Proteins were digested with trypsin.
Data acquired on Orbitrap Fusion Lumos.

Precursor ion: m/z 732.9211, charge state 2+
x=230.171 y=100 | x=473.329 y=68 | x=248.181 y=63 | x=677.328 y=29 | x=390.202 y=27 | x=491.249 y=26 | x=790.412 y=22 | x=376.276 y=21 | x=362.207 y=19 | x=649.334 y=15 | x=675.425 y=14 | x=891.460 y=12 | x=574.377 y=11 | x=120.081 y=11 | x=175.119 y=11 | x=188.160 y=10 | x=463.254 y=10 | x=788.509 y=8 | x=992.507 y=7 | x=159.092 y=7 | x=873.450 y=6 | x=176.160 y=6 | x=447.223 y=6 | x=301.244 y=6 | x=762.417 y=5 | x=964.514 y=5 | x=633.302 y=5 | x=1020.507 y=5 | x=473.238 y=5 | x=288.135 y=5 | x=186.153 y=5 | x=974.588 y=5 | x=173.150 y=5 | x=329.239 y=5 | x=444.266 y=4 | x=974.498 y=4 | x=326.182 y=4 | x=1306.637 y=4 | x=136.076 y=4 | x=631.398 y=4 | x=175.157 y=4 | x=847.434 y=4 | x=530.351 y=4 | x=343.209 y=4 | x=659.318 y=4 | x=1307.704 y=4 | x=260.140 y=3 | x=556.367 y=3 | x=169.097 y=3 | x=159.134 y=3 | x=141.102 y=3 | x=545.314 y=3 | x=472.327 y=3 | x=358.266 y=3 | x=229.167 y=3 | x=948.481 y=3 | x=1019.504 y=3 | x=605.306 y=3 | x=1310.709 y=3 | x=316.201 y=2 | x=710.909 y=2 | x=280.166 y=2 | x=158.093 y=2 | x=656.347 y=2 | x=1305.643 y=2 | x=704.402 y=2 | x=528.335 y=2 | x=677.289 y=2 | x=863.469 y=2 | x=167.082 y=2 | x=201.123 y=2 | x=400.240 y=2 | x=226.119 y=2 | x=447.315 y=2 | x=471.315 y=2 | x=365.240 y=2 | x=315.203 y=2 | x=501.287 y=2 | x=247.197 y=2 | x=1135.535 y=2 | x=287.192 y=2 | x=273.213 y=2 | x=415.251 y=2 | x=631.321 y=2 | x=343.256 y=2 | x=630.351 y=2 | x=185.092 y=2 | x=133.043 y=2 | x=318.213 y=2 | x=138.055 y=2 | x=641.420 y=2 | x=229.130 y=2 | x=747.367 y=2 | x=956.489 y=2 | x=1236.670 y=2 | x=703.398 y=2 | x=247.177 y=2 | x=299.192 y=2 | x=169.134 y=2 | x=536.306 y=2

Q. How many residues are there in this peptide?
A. Length: 8 residues.

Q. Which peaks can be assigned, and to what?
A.
intact tag	230.171
y2+	473.329
b3+	677.328
b1+	390.202
b2+	491.249
b4+	790.412
y1+	376.276
a1+	362.207
a3+	649.334
y4+	675.425
b5+	891.460
y3+	574.377
a2+	463.254
y5+	788.509
b6+	992.507
imm(W)	159.092
b5-H2O+	873.450
a4+	762.417
a6+	964.514
b2-H2O+	473.238
int. TW	288.135
y6+	974.588
b6-H2O+	974.498
b3-H2O+	659.318
int. TW-CO	260.140
y3-H2O+	556.367
y1-H2O+	358.266
a5+	863.469
imm(C(cam))	133.043

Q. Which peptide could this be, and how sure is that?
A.
* [TMT6plex]-C[Carbamidomethyl]TWLTTPK[TMT6plex] (confidence 99%)

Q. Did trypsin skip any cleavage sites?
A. No missed sites.